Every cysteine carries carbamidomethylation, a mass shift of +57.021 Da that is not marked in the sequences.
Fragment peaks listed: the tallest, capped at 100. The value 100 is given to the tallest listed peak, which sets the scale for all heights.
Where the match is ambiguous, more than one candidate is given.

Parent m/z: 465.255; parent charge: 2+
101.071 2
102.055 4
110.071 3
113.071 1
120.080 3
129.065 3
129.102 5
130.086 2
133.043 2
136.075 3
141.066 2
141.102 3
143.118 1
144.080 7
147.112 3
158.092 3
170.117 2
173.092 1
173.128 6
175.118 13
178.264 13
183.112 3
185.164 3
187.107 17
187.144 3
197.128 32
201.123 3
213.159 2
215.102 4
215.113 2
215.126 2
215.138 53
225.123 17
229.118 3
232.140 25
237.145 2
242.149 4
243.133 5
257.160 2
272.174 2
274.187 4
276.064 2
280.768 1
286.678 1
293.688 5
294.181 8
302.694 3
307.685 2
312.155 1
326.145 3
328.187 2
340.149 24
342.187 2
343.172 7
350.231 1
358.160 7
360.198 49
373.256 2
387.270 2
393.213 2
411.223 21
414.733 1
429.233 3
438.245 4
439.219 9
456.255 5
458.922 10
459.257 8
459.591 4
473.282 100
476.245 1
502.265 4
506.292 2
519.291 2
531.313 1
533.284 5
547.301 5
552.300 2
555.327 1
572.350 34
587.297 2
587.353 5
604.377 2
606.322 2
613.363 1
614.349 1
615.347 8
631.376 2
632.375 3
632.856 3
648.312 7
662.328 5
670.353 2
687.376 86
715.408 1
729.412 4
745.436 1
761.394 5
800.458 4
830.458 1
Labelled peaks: 101.071 immonium Q; 102.055 a1; 158.092 y1-NH3; 175.118 y1; 185.164 VL-CO internal; 187.107 DV-CO internal; 201.123 LD-CO internal; 213.159 VL internal; 215.102 DV internal; 215.113 y2-NH3; 215.138 a2; 225.123 b2-H2O; 229.118 LD internal; 232.140 y2; 237.145 y4²⁺; 242.149 LQ internal; 243.133 b2; 286.678 y5²⁺; 328.187 LDV internal; 340.149 b3-H2O; 342.187 y3-H2O; 343.172 y3-NH3; 358.160 b3; 360.198 y3; 439.219 b4-H2O; 473.282 y4; 552.300 b5-H2O; 555.327 y5-NH3; 572.350 y5; 670.353 y6-NH3; 687.376 y6; 800.458 y7
Putative IDs:
1. ELDVLQGR (99%)
Formula: C39H68N12O14
Intensity explained: 64%
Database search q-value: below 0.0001
Protein: Neuronal pentraxin receptor (NPTXR, A0A096NK41)
Observed mass: 928.495 Da

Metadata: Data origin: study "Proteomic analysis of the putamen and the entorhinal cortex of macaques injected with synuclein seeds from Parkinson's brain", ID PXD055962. Sample conditions: organism: Papio (baboon). Enzyme: trypsin. Fragmentation was carried out by HCD, with Orbitrap Fusion Lumos as the instrument.